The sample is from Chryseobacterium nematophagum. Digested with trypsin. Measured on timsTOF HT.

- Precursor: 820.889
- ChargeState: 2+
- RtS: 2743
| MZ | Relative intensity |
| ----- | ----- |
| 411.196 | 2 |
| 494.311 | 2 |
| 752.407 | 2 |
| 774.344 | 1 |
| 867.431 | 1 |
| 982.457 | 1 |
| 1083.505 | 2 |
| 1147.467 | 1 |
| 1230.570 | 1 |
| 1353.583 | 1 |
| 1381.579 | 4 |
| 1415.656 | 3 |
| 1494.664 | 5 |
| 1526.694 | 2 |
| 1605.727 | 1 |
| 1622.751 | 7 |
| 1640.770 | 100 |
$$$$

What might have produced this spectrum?
PQGQFTDDSGNPHIK
Reliability: very high
Not ruled out: nothing close

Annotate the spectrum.
b4 at 411.20; y4 at 494.31; y7 at 752.41; b7 at 774.34; y8 at 867.43; y9 at 982.46; y10 at 1083.51; b11 at 1147.47; y11 at 1230.57; a13 at 1353.58; b13 at 1381.58; y13 at 1415.66; b14 at 1494.66; y14-NH3 at 1526.69; parent at 1640.77

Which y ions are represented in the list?
y4, y7, y8, y9, y10, y11 and y13.

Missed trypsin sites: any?
No missed sites.